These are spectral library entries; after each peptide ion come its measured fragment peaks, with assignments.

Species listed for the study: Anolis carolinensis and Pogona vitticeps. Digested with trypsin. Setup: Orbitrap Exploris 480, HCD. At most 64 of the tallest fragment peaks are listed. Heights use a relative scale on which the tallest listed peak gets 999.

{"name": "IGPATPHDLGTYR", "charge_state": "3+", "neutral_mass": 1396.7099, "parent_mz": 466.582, "masses": [110.072,120.081,127.086,129.103,136.076,141.103,143.118,147.114,152.325,155.082,169.098,171.113,175.120,180.138,199.109,201.124,226.121,235.119,238.635,242.152,252.632,253.093,270.146,282.145,299.173,309.157,310.146,337.477,350.151,403.876,409.878,431.218,436.209,479.740,496.253,521.258,530.265,535.258,556.780,565.782,588.271,609.340,614.314,624.817,633.815,642.821,643.332,724.361,763.409,828.385,861.420,958.478,1130.572,1358.769], "heights": [244,214,294,283,114,166,146,87,65,223,144,250,182,58,71,72,134,108,110,68,141,79,90,92,66,120,215,61,96,67,370,489,128,659,249,108,188,70,106,98,73,285,77,68,156,264,118,478,86,66,171,999,111,78], "annotation": ["immonium H","","int(GP-CO)","","immonium Y","int(PA-CO)","a2","","","int(GP)","int(PA)","b2","y1","","int(TP)","","int(GPA)","int(PH)","","","","int(HD)","int(PAT)","","","","","","","","y11^3","y7^2","","y8^2","y4","y9-H2O^2","y9^2","","y10-H2O^2","y10^2","","y5","y11^2","","y12-H2O^2","y12^2","","y6","","","y7","y8","y10",""]}
Match probability: 99%

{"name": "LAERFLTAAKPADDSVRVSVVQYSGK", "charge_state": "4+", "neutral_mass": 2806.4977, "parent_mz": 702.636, "masses": [110.072,129.103,136.076,143.082,143.119,147.114,171.077,171.113,200.140,204.136,224.105,249.146,291.167,334.181,400.233,454.232,497.284,518.764,529.244,554.307,569.632,595.838,596.812,612.313,650.324,654.869,667.355,681.357,698.377,712.384,732.371,767.160,767.395,769.895,802.416,802.668,802.919,805.417,805.907,809.164,813.199,813.426,813.669,831.189,831.466,841.696,841.940,853.943,873.438,885.047,885.253,902.515,918.003,918.479,945.565,973.551,1057.485,1058.513,1078.555,1084.230,1093.562,1101.629,1107.585,1253.642], "heights": [77,709,75,80,620,56,178,113,82,58,62,187,72,475,71,58,123,90,70,161,211,50,53,50,59,84,999,48,51,62,64,53,63,88,47,86,114,107,65,56,91,213,155,54,67,46,69,960,49,51,52,159,51,67,76,395,80,47,49,80,55,137,50,51], "annotation": ["","y1-H2O","immonium Y","","","y1","","","","y2","","","y3","","b11^3","y4","","","","","y16^3","","","","","y12^2","","y6","parent-NH3^4","y13^2","","","","y14^2","","","","y15^2","","","","","","","b7","","","y16^2","","","","b8","y17^2","","","b9","","","","","","","",""]}
Match probability: 99%